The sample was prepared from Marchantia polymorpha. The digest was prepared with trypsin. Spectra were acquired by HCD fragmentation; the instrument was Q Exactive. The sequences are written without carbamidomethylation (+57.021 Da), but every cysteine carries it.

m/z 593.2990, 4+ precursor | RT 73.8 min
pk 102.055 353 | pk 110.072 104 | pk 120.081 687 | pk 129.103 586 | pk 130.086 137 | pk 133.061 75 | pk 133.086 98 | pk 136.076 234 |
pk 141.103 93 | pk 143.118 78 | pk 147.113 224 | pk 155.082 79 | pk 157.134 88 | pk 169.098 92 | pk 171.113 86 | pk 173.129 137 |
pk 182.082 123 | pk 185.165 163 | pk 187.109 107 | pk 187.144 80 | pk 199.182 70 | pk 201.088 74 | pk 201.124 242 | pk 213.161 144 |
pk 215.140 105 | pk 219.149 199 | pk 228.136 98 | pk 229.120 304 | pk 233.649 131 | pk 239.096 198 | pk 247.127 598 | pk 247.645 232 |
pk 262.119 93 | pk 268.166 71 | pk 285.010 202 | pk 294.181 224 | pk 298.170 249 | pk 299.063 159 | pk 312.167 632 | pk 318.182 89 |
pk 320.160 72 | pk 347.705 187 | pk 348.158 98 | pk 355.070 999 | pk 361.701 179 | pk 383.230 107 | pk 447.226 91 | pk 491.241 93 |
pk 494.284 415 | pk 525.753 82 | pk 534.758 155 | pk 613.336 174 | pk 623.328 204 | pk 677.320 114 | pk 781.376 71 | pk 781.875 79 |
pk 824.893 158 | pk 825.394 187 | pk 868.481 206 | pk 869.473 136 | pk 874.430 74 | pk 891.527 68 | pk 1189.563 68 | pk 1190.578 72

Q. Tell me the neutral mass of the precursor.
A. 2369.167 Da, obtained as 4 × (m/z − 1.00728).

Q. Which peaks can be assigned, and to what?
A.
* 147.11 = y1 +K
* 294.18 = y2 +F
* 613.34 = y5 +GYV
* 781.38 = y14^2+
* 824.89 = y15^2+ +S
* 874.43 = y16^2+ +V
* 494.28 = b4
* 247.65 = b4^2+
* 623.33 = b5 +E
* 312.17 = b5^2+
* 361.70 = b6^2+ +V
* 491.24 = b9^2+ +SGD
* 534.76 = b10^2+ +S
* 677.32 = b13^2+ +LGD
* 129.10 = y1-H2O
* 130.09 = y1-NH3
* 525.75 = b10-H2O^2+
* 320.16 = int(GYV)
* 102.06 = immonium E
* 110.07 = immonium H
* 120.08 = immonium F
* 136.08 = immonium Y
* 781.88 = y14^2+ isotope
* 825.39 = y15^2+ isotope

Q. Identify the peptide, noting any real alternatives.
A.
1. RLSHEVSGDSLGDEFKGYVFK (99%)

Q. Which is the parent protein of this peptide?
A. 40S ribosomal protein S6 (AXG93_4316s1390, A0A176VUQ7), residues 65 to 85 (shared; other genes: 1).

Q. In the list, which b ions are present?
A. b4, b5, b6, b9, b10 and b13.

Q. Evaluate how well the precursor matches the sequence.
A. theoretical_mz=593.2986; error=+0.7 ppm.